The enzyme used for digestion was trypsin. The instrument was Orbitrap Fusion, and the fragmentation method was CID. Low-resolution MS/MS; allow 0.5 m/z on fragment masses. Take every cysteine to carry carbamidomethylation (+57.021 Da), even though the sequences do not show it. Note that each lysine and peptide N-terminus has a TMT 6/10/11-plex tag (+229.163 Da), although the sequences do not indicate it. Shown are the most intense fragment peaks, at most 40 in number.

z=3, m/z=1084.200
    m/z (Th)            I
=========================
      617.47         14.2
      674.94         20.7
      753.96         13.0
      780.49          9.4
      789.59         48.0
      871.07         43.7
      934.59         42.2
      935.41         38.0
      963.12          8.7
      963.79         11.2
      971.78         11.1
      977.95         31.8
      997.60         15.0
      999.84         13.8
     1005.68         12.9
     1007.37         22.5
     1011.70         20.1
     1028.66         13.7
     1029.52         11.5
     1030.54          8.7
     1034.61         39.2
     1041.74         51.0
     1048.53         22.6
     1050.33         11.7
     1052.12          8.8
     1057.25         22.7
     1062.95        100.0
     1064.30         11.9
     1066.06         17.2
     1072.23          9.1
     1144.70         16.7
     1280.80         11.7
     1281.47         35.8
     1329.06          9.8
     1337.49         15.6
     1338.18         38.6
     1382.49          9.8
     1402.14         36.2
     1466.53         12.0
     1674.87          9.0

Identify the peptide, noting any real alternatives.
DKEAM(+15.99)ALDGTAYQGSSSTCILQETSL [almost certain]

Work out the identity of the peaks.
617.47	b7++
674.94	b8++
753.96	b10++
789.59	b11++
871.07	b12++
963.79	b14++
1007.37	b15++
1041.74	b16-H2O++
1050.33	b16++
1064.30	y9
1144.70	b18++
1281.47	b20++
1337.49	b21++
1382.49	y13
1402.14	b22++
1466.53	b23++

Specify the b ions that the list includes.
b7, b8, b10, b11, b12, b14, b15, b16, b18, b20, b21, b22 and b23.

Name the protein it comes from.
Sodium-dependent multivitamin transporter (SLC5A6, Q9Y289), residues 610 to 635.

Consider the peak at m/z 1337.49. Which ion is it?
The peak at m/z 1337.49 belongs to b21++, i.e. the first 21 residues (DKEAMALDGTAYQGSSSTCIL), charge 2+.